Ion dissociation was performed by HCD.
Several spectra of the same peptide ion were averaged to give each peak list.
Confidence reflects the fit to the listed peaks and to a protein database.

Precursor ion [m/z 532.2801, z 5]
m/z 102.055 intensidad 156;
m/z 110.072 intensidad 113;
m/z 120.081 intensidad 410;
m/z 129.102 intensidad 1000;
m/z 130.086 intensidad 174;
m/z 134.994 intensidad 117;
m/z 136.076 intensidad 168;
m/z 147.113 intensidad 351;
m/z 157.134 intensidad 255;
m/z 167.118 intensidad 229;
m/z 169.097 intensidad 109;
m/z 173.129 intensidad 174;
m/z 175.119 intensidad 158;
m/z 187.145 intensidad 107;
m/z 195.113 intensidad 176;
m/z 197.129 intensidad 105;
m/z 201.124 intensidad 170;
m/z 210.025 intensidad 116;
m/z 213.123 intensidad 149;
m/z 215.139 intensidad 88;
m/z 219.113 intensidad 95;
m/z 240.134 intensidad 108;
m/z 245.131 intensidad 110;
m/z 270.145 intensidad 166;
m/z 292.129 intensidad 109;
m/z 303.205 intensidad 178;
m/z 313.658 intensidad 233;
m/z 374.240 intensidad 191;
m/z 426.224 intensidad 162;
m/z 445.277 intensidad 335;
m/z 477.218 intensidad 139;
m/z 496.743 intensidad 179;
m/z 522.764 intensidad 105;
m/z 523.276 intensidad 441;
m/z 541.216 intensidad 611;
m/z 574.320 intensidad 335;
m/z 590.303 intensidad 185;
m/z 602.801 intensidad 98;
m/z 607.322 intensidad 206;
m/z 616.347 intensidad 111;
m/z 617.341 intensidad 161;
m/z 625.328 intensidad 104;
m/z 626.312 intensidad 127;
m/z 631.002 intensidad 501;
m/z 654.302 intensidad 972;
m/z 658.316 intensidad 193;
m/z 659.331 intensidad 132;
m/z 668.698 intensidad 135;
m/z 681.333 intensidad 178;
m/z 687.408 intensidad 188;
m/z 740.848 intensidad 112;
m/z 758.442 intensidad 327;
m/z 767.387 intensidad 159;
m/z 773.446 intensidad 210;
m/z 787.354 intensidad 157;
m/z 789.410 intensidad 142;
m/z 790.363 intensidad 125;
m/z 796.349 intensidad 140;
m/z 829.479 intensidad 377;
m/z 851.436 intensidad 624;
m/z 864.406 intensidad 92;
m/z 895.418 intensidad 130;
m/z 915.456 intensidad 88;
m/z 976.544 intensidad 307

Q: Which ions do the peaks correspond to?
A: 147.113 -> y1, 303.205 -> y3, 374.240 -> y4, 445.277 -> y5, 574.320 -> y6, 687.408 -> y7, 758.442 -> y8, 829.479 -> y9, 976.544 -> y10, 617.341 -> y12 2+, 789.410 -> y16 2+, 607.322 -> y19 3+, 631.002 -> y20 3+, 668.698 -> y21 3+, 541.216 -> b6, 654.302 -> b7, 767.387 -> b8, 129.102 -> y1-H2O, 130.086 -> y1-NH3, 477.218 -> b6-CH4SO, 590.303 -> b7-CH4SO, 626.312 -> a7, 219.113 -> int FA, 102.055 -> immonium E, 110.072 -> immonium H, 120.081 -> immonium F

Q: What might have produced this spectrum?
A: M[Oxidation]GHAGAIIAGGKGTADEKFAALEAAGVK
Assignment confidence: confident, 99%

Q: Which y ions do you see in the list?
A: y1, y3, y4, y5, y6, y7, y8, y9, y10, y12, y16, y19, y20 and y21.

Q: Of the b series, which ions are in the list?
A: b6, b7 and b8.

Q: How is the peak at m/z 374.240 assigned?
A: m/z 374.240 corresponds to y4, i.e. the last 4 residues (AGVK), charge 1+.

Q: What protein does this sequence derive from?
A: Succinate--CoA ligase [ADP-forming] subunit alpha (sucD, P0AGE9), residues 245 to 272.